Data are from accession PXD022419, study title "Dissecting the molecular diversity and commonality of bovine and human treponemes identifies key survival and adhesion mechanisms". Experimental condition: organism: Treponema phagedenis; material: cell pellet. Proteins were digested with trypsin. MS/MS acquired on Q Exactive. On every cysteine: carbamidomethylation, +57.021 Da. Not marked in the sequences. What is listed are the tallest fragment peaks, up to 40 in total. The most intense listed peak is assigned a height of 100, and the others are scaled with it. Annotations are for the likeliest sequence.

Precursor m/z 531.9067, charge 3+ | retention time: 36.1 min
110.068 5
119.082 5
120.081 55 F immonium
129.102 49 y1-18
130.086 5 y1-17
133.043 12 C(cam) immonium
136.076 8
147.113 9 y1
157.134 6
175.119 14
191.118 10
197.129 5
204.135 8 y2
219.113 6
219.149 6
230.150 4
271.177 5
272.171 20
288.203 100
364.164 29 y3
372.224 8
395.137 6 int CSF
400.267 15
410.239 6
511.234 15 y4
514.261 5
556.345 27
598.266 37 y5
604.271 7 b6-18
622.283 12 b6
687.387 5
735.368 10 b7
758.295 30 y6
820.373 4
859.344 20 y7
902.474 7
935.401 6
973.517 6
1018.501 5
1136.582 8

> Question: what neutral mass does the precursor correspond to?
Take the m/z, subtract 1.00728, multiply what remains by 3, and you get 1592.698 Da.

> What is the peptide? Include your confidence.
FKGDSSLTCSFCGK (confidence 0.99)
Further peaks fit a co-eluting peptide: FAAAVYASQMPPSKK [z=3] - b2 219.113, y5 556.345, y6 687.387, y8 902.474, y9 973.517, y10 1136.582